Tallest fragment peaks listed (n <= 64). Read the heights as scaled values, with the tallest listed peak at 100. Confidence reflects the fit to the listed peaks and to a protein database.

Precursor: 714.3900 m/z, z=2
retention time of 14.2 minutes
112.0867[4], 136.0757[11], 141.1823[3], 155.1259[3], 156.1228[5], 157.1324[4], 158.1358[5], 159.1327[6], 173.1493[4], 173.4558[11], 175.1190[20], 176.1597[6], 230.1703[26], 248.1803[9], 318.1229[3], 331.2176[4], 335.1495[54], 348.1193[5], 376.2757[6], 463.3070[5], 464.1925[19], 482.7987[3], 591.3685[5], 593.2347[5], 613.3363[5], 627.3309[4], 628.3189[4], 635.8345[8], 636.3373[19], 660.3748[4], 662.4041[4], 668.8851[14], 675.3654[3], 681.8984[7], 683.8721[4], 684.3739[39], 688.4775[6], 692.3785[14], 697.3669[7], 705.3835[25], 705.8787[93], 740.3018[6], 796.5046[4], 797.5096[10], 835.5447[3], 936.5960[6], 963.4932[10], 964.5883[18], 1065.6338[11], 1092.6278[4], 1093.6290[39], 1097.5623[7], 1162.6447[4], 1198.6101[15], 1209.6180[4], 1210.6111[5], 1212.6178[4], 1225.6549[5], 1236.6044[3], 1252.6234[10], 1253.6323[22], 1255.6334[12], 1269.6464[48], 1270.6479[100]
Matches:
* [TMT6plex]-TK[TMT6plex]FEEC[Carbamidomethyl]R [confident, 99%]
Mods: a TMT 6/10/11-plex tag on the N-terminus, a TMT 6/10/11-plex tag on K2 and carbamidomethylation on C6
Monoisotopic mass: 1426.7644 Da
Precursor mass error: +0.7 ppm
Matched intensity: 43%
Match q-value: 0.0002
Protein: Ran-specific GTPase-activating protein (RANBP1, P43487)
Protein positions: 153-159
Taxon: Homo sapiens
Observed mass: 1426.765 Da
Residues whose order the peaks leave open: none
Fragment annotation:
112.0867,R-NH3 immonium
175.1190,y(1)
230.1703,tag ion
318.1229,y(2)-NH3
331.2176,b(1)
335.1495,y(2)
464.1925,y(3)
482.7987,b(4)²⁺
593.2347,y(4)
627.3309,b(6)²⁺
688.4775,b(2)
705.3835,prec-H2O²⁺
705.8787,prec-NH3²⁺
740.3018,y(5)
835.5447,b(3)
936.5960,a(4)
964.5883,b(4)
1065.6338,a(5)
1093.6290,b(5)
1097.5623,y(6)

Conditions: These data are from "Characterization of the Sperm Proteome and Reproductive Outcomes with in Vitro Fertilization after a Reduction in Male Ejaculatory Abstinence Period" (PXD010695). Organism of origin: Homo sapiens. Sample details: material: sperm from semen; clinical group: normal. The digest was prepared with trypsin. Instrument used: Orbitrap Fusion. Fragmentation used: HCD.